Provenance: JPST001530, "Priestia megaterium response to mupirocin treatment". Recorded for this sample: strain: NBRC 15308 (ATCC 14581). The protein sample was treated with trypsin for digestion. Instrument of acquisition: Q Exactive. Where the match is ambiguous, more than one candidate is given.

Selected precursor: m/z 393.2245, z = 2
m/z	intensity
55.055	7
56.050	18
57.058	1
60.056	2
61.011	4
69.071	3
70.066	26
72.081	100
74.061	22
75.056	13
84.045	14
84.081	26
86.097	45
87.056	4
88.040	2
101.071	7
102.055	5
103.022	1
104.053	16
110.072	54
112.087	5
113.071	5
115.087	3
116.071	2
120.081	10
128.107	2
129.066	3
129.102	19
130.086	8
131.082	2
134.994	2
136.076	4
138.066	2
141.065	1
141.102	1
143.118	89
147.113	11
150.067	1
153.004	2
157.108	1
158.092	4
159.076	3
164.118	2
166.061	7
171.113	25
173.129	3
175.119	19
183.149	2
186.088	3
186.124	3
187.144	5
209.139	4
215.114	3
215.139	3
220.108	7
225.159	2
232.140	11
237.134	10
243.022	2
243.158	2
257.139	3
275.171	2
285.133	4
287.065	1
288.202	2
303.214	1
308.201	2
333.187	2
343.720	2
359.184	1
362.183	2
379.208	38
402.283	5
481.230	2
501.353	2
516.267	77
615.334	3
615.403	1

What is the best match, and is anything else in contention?
GIVHFGR
Estimated confidence: 99%

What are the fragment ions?
72.081	imm(V)
143.118	a2
516.267	y4
110.072	imm(H)
86.097	imm(L/I)
379.208	y3
171.113	b2
175.119	y1
232.140	y2
237.134	int(VH)
120.081	imm(F)
112.087	imm(R-NH3)
285.133	int(HF)
158.092	y1-NH3
209.139	int(VH-CO)
257.139	int(HF-CO)
215.114	y2-NH3
615.334	y5
362.183	y3-NH3
157.108	y1-H2O